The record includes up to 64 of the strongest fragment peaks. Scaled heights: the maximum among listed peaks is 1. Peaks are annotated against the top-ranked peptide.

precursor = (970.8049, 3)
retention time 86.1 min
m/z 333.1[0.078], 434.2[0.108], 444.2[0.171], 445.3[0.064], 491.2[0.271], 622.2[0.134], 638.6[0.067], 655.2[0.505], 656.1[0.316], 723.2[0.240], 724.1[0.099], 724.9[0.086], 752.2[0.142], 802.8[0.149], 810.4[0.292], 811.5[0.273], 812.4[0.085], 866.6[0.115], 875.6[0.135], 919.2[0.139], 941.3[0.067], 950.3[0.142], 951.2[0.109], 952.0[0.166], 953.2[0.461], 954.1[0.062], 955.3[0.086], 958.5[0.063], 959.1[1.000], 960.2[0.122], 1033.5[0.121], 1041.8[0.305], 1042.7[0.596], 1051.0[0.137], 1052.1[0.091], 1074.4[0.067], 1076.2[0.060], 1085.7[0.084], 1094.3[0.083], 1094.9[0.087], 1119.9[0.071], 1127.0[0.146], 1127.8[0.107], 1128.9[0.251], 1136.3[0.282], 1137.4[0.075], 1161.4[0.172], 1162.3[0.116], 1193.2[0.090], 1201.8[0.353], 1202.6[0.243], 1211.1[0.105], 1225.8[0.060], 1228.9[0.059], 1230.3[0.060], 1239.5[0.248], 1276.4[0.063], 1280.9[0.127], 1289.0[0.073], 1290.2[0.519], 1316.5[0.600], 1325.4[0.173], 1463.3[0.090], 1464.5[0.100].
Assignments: {"333.1": "y3", "434.2": "y4", "444.2": "b2", "445.3": "b2 M+1", "491.2": "y5", "622.2": "y6", "655.2": "b4", "723.2": "y7", "724.1": "y7 M+1", "810.4": "y8", "875.6": "b15 2+", "919.2": "b16 2+", "955.3": "y9-H2O", "1041.8": "b18-H2O 2+", "1051.0": "b18 2+", "1074.4": "y10", "1094.9": "b19 2+", "1128.9": "y22 2+", "1161.4": "y11", "1162.3": "y11 M+1", "1201.8": "b21-H2O 2+", "1239.5": "b22 2+", "1325.4": "b24 2+"}
Best hit: (tmt)-TLPNPPPEEASTGTQSTYSTMGTASR, secure
Intensity explained: 37%
Backbone bonds with an ion: 11 of 25
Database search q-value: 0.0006
From protein: Protein piccolo (Pclo, Q9QYX7)
Residues: 3651-3676
Order not shown by the fragments: T1-L2, P3-N4, P5-Q15, T17-Y18, S25-R26

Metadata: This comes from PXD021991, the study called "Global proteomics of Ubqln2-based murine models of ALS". The study covers Homo sapiens and Mus musculus. The sample: material: hippocampus; tmt channels: Ubqln2 knockout and wild type littermates mixed; method: TMT10-plex SPS-MS3, Orbitrap Fusion; fraction: 11. Peptides were produced with trypsin as the protease. Fragmentation mode: CID. Fragment tolerance: 0.5 m/z.